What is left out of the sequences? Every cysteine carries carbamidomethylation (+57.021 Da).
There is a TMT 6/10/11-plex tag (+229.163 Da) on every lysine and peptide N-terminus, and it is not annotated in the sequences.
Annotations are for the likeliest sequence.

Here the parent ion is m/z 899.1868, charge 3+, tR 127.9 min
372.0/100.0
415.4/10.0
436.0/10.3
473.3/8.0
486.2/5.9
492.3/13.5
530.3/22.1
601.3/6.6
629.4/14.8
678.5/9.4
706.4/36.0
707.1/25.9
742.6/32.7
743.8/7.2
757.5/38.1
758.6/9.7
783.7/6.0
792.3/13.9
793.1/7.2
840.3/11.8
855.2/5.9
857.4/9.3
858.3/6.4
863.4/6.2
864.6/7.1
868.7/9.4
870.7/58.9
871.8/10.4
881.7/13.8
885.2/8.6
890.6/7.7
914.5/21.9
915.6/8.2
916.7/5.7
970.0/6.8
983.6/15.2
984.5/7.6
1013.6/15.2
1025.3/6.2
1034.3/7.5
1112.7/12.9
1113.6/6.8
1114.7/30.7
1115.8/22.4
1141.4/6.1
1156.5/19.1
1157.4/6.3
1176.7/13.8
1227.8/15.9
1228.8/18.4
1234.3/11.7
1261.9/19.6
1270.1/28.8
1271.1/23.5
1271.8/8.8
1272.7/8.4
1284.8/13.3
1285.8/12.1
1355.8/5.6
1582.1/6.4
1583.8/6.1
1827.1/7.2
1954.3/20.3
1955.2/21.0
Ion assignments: y4 = 742.6; y4++ = 372.0; y6 +GD = 914.5; y7 +V = 1013.6; y8 +T = 1114.7; y9 +I = 1227.8; y11++ +AL = 706.4; y13 +GD = 1583.8; y13++ = 792.3; y16++ +ILE = 970.0; y17++ +Q = 1034.3; b3 +DAN = 530.3; b4 +V = 629.4; b5 +Q = 757.5; b6 +I = 870.7; b6++ = 436.0; b7 +L = 983.6; b8 +E = 1112.7; b10 +GD = 1284.8; b11 +A = 1355.8; b11++ = 678.5; b13 +LI = 1582.1; b18++ = 1156.5; y13-H2O++ = 783.7; y17-H2O++ = 1025.3; y14++ or y5 = 857.4; y4 13C = 743.8; b5 13C = 758.6; b6 13C = 871.8; y6 13C = 915.6; b7 13C = 984.5; b8 13C = 1113.6; y8 13C = 1115.8; b10 13C = 1285.8
Rank 1: DANVQILEGDALITVGDKPIR
Confidence in the match: secure, 99%
Runners-up: none
Elemental formula: C113[13C]8H205N29[15N]2O37
Theoretical neutral mass: 2694.5322 Da
Error: +2.4 ppm
Intensity explained: 64%
Cleavages seen: 14 of 20
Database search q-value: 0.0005
From protein: Cytoplasmic dynein 2 heavy chain 1 (PAPYR_7168, A0ABQ8UDJ7)
Taxon: Paratrimastix pyriformis
Neutral mass: 2694.539 Da
Stretches of unproven order: D1-N3, G9-D10, G16-D17, P19-R21

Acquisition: Organism of origin: Paratrimastix pyriformis. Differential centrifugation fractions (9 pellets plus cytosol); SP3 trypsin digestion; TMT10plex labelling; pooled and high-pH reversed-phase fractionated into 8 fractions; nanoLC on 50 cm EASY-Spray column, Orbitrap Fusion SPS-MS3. Experimental condition: material: cells; tmt channels: differential centrifugation subcellular fractions (LOPIT). Digestion enzyme: trypsin. Spectra from Orbitrap Fusion, fragmentation method CID. Fragment m/z values are accurate only to about 0.5.